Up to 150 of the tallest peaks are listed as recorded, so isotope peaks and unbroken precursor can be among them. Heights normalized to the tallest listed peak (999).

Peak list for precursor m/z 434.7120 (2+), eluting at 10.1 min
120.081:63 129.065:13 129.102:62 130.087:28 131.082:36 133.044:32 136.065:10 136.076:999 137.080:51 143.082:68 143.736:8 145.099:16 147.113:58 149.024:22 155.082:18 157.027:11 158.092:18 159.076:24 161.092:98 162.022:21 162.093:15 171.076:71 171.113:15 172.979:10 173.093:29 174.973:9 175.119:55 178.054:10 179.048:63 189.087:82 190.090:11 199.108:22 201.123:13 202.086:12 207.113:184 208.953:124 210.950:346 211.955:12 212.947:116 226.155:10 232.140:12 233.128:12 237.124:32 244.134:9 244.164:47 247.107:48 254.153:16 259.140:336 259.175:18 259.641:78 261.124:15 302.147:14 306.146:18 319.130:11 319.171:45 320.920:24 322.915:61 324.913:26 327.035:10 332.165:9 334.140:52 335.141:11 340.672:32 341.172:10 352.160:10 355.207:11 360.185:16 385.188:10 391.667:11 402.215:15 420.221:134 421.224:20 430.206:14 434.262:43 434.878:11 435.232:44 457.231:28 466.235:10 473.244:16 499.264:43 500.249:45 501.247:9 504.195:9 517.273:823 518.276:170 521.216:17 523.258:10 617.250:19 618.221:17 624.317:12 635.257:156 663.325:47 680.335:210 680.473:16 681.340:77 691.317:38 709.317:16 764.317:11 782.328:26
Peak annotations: y1 +R 175.119; y2 +G 232.140; y3 +S 319.171; y4 +T 420.221; y5 +P 517.273; y5++ 259.140; y6 +Y 680.335; y6++ 340.672; b2 +ST 189.087; y1-NH3 158.092; y3-NH3 302.147; y4-H2O 402.215; y5-H2O 499.264; y5-NH3 500.249; b2-H2O 171.076; b3-H2O 334.140; a2 161.092; internal-PT-CO 171.113; internal-PT 199.108; internal-YP-CO 233.128; internal-YP 261.124; immonium Y 136.076; immonium Y iso1 137.080; b2 iso1 190.090; y5++ iso1 259.641; b3-H2O iso1 335.141; y6++ iso1 341.172; y4 iso1 421.224; y5 iso1 518.276; y6 iso1 681.340
Possible peptides:
#1 STYPTSGR (99%)
PTMs: none
Molecular formula: C36H57N11O14
Mass error: +0.9 ppm
Explained intensity: 60%
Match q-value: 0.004
Protein match: Sucrase-isomaltase, intestinal (SI, P14410)
Residues whose order the peaks leave open: S1-T2

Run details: The sample originates from Homo sapiens. The protease here was trypsin. Acquired on Orbitrap Exploris 480 with HCD.